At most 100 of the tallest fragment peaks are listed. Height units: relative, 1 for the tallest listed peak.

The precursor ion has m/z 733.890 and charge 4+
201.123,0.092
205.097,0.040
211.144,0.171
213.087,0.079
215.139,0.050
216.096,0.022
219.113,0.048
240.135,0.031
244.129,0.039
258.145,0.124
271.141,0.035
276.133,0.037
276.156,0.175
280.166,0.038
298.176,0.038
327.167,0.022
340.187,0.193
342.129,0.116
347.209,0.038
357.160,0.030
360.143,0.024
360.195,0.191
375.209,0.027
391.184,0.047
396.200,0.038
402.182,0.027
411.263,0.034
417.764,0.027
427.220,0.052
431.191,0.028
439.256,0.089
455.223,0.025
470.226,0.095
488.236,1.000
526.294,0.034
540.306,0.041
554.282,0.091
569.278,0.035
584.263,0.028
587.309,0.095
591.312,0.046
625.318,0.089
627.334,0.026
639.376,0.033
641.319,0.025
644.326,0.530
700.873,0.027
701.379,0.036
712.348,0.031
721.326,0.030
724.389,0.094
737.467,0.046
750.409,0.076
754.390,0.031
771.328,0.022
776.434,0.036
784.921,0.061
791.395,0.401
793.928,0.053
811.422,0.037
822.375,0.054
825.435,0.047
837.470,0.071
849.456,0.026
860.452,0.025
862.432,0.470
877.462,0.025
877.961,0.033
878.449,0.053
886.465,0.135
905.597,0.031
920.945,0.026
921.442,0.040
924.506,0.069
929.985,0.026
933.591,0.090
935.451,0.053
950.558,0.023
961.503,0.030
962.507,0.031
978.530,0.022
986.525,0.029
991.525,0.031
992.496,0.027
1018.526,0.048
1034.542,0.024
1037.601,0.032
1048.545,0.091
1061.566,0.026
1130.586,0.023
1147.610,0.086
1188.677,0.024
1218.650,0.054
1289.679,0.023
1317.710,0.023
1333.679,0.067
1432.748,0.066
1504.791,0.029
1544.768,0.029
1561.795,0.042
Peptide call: ISPIEVDAVLLTHPDVSQGVAFGVPDEK (99%)
Formula: C132H210N32O43 | Calculated monoisotopic mass: 2931.5230 Da | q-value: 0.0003
Interpreted peaks:
276.156: y2
391.184: y3
488.236: y4
587.309: y5
644.326: y6
791.395: y7
396.200: y7++
862.432: y8
961.503: y9
1018.526: y10
1544.768: y15
201.123: b2
298.176: b3
411.263: b4
540.306: b5
639.376: b6
754.390: b7
825.435: b8
924.506: b9
1037.601: b10
986.525: b19++
258.145: y2-H2O
470.226: y4-H2O
280.166: b3-H2O
205.097: internal FG
211.144: internal PI
213.087: internal PD
215.139: internal LT
216.096: internal SQ
219.113: internal AF
276.133: internal AFG
340.187: internal PIE
342.129: internal PDE
427.220: internal SPIE
439.256: internal PIEV
554.282: internal PIEVD
625.318: internal PIEVDA
962.507: y9 isotope

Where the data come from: Recorded for this sample: organism: Arabidopsis thaliana; strain: Columbia; material: leaf apoplastic fluid; genotype: wild type; extract: Lys-C/trypsin digest. Digested with trypsin. Acquisition: HCD on Q Exactive.